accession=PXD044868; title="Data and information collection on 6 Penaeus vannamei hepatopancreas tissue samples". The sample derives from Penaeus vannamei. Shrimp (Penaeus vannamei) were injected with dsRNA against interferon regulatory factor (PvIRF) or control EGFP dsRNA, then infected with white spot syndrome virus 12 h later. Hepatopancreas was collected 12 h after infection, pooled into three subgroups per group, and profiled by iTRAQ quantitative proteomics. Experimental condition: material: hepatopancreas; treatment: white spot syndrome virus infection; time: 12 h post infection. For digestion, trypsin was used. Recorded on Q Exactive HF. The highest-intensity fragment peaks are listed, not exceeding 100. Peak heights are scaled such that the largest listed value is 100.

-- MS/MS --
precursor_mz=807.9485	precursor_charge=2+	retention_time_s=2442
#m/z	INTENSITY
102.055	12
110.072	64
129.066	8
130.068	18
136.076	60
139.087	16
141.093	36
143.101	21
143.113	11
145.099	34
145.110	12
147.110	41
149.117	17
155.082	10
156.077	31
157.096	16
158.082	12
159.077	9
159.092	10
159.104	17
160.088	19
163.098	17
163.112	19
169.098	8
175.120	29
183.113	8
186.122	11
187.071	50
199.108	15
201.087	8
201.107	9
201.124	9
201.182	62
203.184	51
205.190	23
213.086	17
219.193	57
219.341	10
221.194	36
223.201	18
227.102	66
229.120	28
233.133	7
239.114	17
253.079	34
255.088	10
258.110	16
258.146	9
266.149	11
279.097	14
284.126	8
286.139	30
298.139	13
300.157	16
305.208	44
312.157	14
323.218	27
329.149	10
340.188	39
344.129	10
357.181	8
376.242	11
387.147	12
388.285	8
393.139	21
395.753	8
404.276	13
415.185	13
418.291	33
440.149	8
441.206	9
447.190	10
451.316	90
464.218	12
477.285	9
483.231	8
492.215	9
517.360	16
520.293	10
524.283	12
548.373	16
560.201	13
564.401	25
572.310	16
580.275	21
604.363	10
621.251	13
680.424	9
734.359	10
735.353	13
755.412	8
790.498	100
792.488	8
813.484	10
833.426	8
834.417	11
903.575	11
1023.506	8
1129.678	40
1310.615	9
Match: GEVEAPELPEIK[+304.2054]
Posterior probability: 99%
Modifications: an iTRAQ 8-plex tag on K12 | Monoisotopic mass: 1613.8819 Da | Precursor error: +0.3 ppm | From protein: Small ribosomal subunit protein uS7 domain-containing protein (C7M84_023744, A0A423U2Y2) | Observed mass: 1613.882 Da
Fragment annotation: y1 451.316, y2 564.401, y4 790.498, y5 903.575, y7 1129.678, b2 187.071, b3 286.139, b4 415.185, a2 159.077, a3 258.146, imm(E) 102.055